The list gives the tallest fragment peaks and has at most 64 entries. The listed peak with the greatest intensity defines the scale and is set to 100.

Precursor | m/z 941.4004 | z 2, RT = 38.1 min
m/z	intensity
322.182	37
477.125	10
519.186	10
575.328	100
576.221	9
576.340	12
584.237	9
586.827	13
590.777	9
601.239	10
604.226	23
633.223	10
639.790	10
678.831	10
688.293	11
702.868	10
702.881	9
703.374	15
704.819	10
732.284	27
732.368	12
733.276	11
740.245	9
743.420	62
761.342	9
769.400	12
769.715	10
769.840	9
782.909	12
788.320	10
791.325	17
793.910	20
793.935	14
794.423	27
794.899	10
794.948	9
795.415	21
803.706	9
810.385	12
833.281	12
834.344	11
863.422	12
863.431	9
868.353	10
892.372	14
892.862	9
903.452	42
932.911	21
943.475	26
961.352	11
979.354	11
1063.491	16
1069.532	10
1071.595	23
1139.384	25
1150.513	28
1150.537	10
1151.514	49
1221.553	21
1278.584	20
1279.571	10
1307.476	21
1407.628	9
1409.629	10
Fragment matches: {"322.182": "y2", "575.328": "y5", "604.226": "b5", "639.790": "y12++", "732.284": "b7", "743.420": "y7", "769.840": "y14++", "834.344": "y15++", "903.452": "y8", "961.352": "b9-H2O", "979.354": "b9", "1063.491": "y9", "1139.384": "b10", "1150.513": "y10", "1221.553": "y11", "1278.584": "y12", "1307.476": "b12", "1407.628": "y13"}
Candidates:
1. VDEMEGASC[+57.0215]C[+57.0215]PAPGVFR (99%)
Mods: carbamidomethylation on C9 and carbamidomethylation on C10
Monoisotopic mass: 1880.7855 Da
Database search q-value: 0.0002
Protein: H(2):CoB-CoM heterodisulfide,ferredoxin reductase subunit B (NEF87_002031, A0ABY6HQG5)
Protein positions: 46-62
Species: Candidatus Lokiarchaeum
Measured neutral mass: 1880.786 Da
Stretches of unproven order: V1-D2, P11-A12, P13-V15, F16-R17

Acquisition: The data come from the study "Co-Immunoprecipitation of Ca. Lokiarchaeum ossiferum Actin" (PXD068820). The origin of the sample is Candidatus Lokiarchaeum ossiferum. Sample conditions: material: formaldehyde-crosslinked cell lysate; treatment: IgG beads (control); extract: immunoprecipitation, on-bead digest. The proteins had been digested by trypsin. The instrument used was timsTOF HT.